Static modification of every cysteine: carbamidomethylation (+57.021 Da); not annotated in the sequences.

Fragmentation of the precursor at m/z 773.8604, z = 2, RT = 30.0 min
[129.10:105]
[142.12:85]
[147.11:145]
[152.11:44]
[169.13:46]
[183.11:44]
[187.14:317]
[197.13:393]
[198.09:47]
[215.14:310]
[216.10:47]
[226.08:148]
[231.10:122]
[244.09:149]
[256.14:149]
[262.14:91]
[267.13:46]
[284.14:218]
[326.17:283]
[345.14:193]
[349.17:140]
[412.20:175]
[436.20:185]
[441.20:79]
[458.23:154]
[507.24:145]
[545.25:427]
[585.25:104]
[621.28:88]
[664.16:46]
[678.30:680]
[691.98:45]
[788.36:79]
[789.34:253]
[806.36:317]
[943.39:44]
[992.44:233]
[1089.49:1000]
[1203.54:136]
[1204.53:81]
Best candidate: LTENPWQGNASSDK
How sure: firm, 99%
Mods: none; Molecular formula: C65H99N19O25; Explained intensity: 91%; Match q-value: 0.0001; Observed mass: 1545.706 Da; Residues the ladder does not order: L1-T2
Identified fragments:
y10 1089.49
y7 678.30
y10^2 545.25
b2-H2O 197.13
y8 806.36
a2 187.14
b2 215.14
b3-H2O 326.17
y8-NH3 789.34
y9 992.44
internal-PW 284.14
internal-TEN 345.14
y4 436.20
internal-PWQ 412.20
b4 458.23
internal-PW-CO 256.14
internal-EN 244.09
internal-EN-H2O 226.08
y5 507.24
y1 147.11
y3 349.17
y11 1203.54
internal-TE 231.10
y1-H2O 129.10
y2 262.14
y6 621.28
b4-NH3 441.20
y8-H2O 788.36
internal-EN-CO 216.10

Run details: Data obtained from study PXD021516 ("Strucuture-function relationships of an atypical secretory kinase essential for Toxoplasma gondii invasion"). The specimen is from Toxoplasma gondii GT1. Toxoplasma gondii tachyzoites with the rhoptry kinase RON13 knocked down were compared with parental parasites. RON4 was immunoprecipitated and analysed by mass spectrometry to study the RON complex. The study aims to show how RON13 affects phosphorylation and invasion. The digesting enzyme was trypsin. The spectra were recorded on Q Exactive Plus.